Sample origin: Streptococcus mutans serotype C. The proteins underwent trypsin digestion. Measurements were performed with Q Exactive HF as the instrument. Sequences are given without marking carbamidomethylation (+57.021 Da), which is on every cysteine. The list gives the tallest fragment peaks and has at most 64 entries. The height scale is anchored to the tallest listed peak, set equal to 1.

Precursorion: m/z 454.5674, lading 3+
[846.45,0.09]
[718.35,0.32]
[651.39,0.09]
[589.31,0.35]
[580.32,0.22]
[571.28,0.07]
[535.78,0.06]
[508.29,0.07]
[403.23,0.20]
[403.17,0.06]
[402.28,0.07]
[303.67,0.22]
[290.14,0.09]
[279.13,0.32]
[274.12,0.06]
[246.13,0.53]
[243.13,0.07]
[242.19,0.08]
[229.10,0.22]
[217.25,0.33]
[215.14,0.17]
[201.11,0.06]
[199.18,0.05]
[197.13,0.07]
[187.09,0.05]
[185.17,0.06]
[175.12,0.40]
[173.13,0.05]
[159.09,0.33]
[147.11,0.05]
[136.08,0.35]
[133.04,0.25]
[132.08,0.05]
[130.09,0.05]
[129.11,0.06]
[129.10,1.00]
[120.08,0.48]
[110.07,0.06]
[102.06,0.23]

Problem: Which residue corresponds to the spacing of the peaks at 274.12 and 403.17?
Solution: The observed gap, 129.05, agrees with the residue mass of glutamate (E), 129.04.

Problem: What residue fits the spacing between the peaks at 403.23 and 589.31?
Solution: It works out to 186.08, which fits tryptophan (W) (residue mass 186.08).

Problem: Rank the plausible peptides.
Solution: CLELKEWIDR - 99%

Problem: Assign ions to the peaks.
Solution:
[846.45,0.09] [y6]
[718.35,0.32] [y5]
[651.39,0.09] [unassigned]
[589.31,0.35] [y4]
[580.32,0.22] [unassigned]
[571.28,0.07] [unassigned]
[535.78,0.06] [y8-H2O++]
[508.29,0.07] [unassigned]
[403.23,0.20] [y3]
[403.17,0.06] [b3]
[402.28,0.07] [unassigned]
[303.67,0.22] [unassigned]
[290.14,0.09] [y2]
[279.13,0.32] [unassigned]
[274.12,0.06] [b2]
[246.13,0.53] [a2]
[243.13,0.07] [unassigned]
[242.19,0.08] [unassigned]
[229.10,0.22] [unassigned]
[217.25,0.33] [unassigned]
[215.14,0.17] [unassigned]
[201.11,0.06] [unassigned]
[199.18,0.05] [unassigned]
[197.13,0.07] [unassigned]
[187.09,0.05] [unassigned]
[185.17,0.06] [unassigned]
[175.12,0.40] [y1]
[173.13,0.05] [unassigned]
[159.09,0.33] [W immonium]
[147.11,0.05] [unassigned]
[136.08,0.35] [unassigned]
[133.04,0.25] [a1]
[132.08,0.05] [unassigned]
[130.09,0.05] [unassigned]
[129.11,0.06] [R immonium]
[129.10,1.00] [unassigned]
[120.08,0.48] [unassigned]
[110.07,0.06] [unassigned]
[102.06,0.23] [E immonium]